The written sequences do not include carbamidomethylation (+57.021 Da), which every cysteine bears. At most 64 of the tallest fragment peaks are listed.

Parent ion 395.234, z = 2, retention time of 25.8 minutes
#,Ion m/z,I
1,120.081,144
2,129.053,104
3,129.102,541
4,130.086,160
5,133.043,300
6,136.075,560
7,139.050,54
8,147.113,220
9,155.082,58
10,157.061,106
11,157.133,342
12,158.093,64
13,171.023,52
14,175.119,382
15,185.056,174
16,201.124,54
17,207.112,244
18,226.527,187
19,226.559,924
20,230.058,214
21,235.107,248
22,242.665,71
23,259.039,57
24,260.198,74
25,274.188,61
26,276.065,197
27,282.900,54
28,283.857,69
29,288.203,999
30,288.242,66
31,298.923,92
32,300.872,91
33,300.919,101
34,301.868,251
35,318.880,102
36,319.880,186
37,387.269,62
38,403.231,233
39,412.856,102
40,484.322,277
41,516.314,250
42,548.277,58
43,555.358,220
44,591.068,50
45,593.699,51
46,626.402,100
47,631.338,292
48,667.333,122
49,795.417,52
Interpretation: YAAPIVR [almost certain]
Calculated monoisotopic mass: 788.4545 Da | Matched intensity: 24% | Backbone bonds with an ion: 6 of 6 | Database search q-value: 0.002 | Order not fixed by the main ion series: none
Explained peaks:
136.075 → Y immonium
175.119 → y_1
484.322 → y_4
235.107 → b_2
207.112 → a_2
555.358 → y_5
626.402 → y_6
242.665 → y_4(2+)
158.093 → y_1-NH3
387.269 → y_3
274.188 → y_2

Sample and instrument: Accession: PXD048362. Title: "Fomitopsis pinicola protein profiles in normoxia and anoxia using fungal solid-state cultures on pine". Species sampled: Fomitopsis pinicola. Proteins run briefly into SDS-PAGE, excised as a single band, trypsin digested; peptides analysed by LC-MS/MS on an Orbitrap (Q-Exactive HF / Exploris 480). Enzymatic digestion was performed using trypsin. Data acquired on Orbitrap Exploris 480.